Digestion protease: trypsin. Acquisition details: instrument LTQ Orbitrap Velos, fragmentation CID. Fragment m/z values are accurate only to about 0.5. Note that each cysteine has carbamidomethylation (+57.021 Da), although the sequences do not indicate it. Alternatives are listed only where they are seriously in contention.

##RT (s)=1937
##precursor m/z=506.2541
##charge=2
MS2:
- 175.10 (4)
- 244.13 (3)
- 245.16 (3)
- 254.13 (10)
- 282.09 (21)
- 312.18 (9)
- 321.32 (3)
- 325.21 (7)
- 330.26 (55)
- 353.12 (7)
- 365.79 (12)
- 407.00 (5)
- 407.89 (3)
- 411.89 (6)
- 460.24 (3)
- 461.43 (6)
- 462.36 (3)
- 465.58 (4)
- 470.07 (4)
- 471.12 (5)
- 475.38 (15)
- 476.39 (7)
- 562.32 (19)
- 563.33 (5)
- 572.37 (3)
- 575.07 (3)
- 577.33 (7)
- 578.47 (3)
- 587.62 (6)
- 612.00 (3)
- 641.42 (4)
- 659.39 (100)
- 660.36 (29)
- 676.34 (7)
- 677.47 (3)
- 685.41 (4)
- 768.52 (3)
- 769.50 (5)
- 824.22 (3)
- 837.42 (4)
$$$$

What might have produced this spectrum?
(pyro)-QGLAPSYHR (high, 99%)

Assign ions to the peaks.
y1 175.10; a3 254.13; b3 282.09; y2 312.18; a4 325.21; y5^2 330.26; b4 353.12; y6^2 365.79; y3 475.38; y3 M+1 476.39; y4 562.32; y4 M+1 563.33; y5-H2O 641.42; y5 659.39; y5 M+1 660.36; b8 837.42

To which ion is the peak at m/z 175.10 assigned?
The signal at m/z 175.10 corresponds to y1, namely the last residue (R), charge 1+.